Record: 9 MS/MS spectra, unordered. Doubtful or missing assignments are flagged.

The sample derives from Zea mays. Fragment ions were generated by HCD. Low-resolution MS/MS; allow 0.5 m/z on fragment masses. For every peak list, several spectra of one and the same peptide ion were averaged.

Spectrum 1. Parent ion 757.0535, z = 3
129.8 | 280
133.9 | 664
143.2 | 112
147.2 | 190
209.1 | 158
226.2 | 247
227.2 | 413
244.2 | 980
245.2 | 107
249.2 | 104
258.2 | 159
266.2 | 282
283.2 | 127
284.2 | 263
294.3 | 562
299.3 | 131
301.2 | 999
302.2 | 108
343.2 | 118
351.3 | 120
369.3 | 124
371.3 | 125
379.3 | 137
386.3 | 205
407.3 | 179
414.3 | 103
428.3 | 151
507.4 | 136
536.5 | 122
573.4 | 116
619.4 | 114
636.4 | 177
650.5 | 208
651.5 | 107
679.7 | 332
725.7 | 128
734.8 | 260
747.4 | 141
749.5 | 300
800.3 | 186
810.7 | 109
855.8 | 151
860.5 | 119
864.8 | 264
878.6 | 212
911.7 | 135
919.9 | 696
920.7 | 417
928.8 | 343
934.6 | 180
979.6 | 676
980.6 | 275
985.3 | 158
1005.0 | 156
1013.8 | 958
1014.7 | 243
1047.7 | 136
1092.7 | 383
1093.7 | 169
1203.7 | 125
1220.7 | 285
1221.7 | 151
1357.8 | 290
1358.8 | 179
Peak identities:
147.2 y1
226.2 b2-H2O
227.2 b2-NH3
244.2 b2
283.2 b3-H2O
284.2 b3-NH3
294.3 y2
301.2 b3
386.3 a4
407.3 y3
414.3 b4
536.5 y4
650.5 y5
651.5 y5 isotope
679.7 y11^2+
749.5 y6
800.3 y13^2+
810.7 b14^2+
860.5 y7-H2O
864.8 y14^2+
878.6 y7
928.8 y15^2+
979.6 y8
980.6 y8 isotope
985.3 y16^2+
1013.8 y17^2+
1092.7 y9
1093.7 y9 isotope
1203.7 y10-NH3
1220.7 y10
1221.7 y10 isotope
1357.8 y11
1358.8 y11 isotope
Sequence: DQGIQEIQHQITEVNEIFK (0.99)
Elemental formula: C99H157N27O34

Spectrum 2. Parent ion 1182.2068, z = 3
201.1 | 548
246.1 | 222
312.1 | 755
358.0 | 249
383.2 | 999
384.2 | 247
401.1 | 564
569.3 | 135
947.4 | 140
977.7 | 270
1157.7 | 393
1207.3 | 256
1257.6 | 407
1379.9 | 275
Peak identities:
201.1 a2
246.1 y2
312.1 b3-H2O
358.0 y3-NH3
383.2 b4-H2O
384.2 b4-H2O isotope
401.1 b4
569.3 y11-H2O^2+
947.4 y9
977.7 y18^2+
1157.7 y21^2+
1207.3 y22^2+
1379.9 y25^2+
Sequence: DLTAINASSEEVSSWIESINNEHAQNN(+0.98)ASGEAR (0.15); or DLTAINASSEEVSSWIESINNEHAQN(+0.98)NASGEAR (0.15); or DLTAINASSEEVSSWIESINNEHAQ(+0.98)NNASGEAR (0.10); or DLTAIN(+0.98)ASSEEVSSWIESINNEHAQNNASGEAR (0.05)

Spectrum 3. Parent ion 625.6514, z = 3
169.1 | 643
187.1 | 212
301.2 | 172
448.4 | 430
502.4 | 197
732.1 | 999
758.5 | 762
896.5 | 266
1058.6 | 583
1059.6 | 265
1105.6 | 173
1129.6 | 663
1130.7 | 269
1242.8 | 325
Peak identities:
169.1 b2-NH3
448.4 y8^2+
732.1 y13^2+
758.5 y7
1058.6 y9
1059.6 y9 isotope
1129.6 y10
1130.7 y10 isotope
1242.8 y11
Sequence: ANLNGYLAYHTGQPLDK (0.90)
Elemental formula: C84H127N23O26

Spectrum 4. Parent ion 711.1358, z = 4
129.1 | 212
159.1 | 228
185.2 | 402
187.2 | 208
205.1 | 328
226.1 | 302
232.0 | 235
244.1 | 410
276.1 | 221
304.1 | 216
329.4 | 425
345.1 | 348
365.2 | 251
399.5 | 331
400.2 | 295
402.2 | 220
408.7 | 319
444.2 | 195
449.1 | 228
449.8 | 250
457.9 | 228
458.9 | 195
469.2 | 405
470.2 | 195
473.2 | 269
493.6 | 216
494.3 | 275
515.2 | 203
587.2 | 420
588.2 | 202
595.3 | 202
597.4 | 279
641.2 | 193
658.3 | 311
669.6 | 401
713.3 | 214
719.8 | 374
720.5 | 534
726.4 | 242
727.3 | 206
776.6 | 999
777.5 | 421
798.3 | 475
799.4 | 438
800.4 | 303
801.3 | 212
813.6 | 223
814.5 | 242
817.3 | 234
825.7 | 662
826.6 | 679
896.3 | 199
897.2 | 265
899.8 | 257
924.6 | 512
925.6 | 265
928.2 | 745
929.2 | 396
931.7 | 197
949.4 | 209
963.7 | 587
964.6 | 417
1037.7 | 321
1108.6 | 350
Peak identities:
129.1 y1-H2O
226.1 y2-H2O
232.0 b2
244.1 y2
345.1 b3
365.2 b7^2+
469.2 y4
473.2 b4
587.2 b5
588.2 b5 isotope
597.4 y5
641.2 b6-NH3
658.3 b6
720.5 y13^2+
726.4 y6
798.3 b8-H2O
826.6 y15^2+
924.6 y8
925.6 y8 isotope
1037.7 y9
1108.6 y10
Sequence: C(+57.02)ALQNAASVAGM(+15.99)VLTTQ(+0.98)AIVVEKPKPK (0.75); or C(+57.02)ALQN(+0.98)AASVAGM(+15.99)VLTTQAIVVEKPKPK (0.20)

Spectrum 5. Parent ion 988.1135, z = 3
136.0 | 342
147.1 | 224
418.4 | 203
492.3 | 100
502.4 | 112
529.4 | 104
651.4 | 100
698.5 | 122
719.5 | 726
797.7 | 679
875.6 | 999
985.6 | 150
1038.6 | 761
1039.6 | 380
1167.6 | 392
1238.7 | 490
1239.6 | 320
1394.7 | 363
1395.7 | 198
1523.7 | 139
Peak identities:
136.0 imm(Y)
147.1 y1
418.4 y4
529.4 y5-H2O
651.4 b6
719.5 y7
797.7 b14^2+
875.6 y9
1038.6 y10
1039.6 y10 isotope
1167.6 y11
1238.7 y12
1239.6 y12 isotope
1394.7 b12
1395.7 b12 isotope
Sequence: DDSGYITRDELEQAMAEYGVGDEASIK (0.90)
Elemental formula: C124H192N32O50S

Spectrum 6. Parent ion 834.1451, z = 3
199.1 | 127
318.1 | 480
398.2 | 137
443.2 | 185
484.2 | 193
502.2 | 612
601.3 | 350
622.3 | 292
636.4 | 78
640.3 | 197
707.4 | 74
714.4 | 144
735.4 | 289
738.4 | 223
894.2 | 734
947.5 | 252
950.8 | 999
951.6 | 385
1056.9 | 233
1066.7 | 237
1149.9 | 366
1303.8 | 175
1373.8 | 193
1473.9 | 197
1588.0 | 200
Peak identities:
199.1 y2-H2O
398.2 y4-NH3
443.2 b9^2+
484.2 b5-H2O
502.2 b5
601.3 b6
714.4 b7
738.4 y7
894.2 y17^2+
950.8 y18^2+
1056.9 y20^2+
1066.7 y10
1149.9 y22^2+
1373.8 y13
Sequence: AMADLVLGNLEAHVLSKPLLTPVV (0.90)
Elemental formula: C114H194N28O32S

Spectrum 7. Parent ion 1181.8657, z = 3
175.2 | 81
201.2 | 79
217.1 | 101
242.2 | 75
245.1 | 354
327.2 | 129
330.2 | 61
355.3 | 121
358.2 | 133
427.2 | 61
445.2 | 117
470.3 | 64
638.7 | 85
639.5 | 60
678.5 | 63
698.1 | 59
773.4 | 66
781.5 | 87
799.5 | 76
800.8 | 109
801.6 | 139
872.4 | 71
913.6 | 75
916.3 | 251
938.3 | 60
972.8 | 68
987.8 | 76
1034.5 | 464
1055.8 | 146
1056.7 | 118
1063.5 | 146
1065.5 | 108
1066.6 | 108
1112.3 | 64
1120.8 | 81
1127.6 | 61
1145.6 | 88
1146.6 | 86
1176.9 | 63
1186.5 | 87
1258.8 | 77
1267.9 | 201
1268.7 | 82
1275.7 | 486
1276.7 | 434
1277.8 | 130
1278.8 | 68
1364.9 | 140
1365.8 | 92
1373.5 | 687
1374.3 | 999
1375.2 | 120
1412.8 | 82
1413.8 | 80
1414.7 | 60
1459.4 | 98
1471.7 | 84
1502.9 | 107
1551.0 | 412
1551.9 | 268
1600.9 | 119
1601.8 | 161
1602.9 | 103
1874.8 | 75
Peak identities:
175.2 y1
217.1 a2
245.1 b2
358.2 b3
427.2 b4-H2O
445.2 b4
638.7 y12^2+
678.5 y6
799.5 b8
1055.8 y20^2+
1065.5 y10
1066.6 b20^2+ or b30^3+
1275.7 y12
1276.7 y12 isotope
1373.5 y25^2+
1412.8 y13
1413.8 y13 isotope
1600.9 y15
Sequence: DELSPSGLPDYMEHVSADGMHPLGSNELSMATR (0.90)
Elemental formula: C148H231N41O54S3

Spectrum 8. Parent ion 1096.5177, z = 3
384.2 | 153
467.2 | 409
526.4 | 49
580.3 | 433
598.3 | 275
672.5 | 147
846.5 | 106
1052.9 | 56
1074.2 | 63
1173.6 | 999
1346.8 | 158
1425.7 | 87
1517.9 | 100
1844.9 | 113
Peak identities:
384.2 b3
467.2 b4-H2O
580.3 b5-H2O
598.3 b5
1052.9 y29-NH3^3+
1173.6 y11
1425.7 b12-H2O
1844.9 y18
Sequence: DMHTIPYQQDITPSSNTGKPPFQGAQDASR (0.60)

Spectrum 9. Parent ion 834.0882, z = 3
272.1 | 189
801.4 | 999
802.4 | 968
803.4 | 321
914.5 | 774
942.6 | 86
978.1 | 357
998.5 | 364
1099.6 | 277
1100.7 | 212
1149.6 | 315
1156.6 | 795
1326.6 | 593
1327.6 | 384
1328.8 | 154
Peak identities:
272.1 a3 or y2-H2O
801.4 a8
942.6 b9-H2O
978.1 y20^2+
998.5 y10
1099.6 y11
1100.7 y11 isotope
1156.6 y12
1326.6 y14
1327.6 y14 isotope
Sequence: AVEFVEPGMTLGLGTGSTAAHALDR (0.90)
Elemental formula: C108H174N30O36S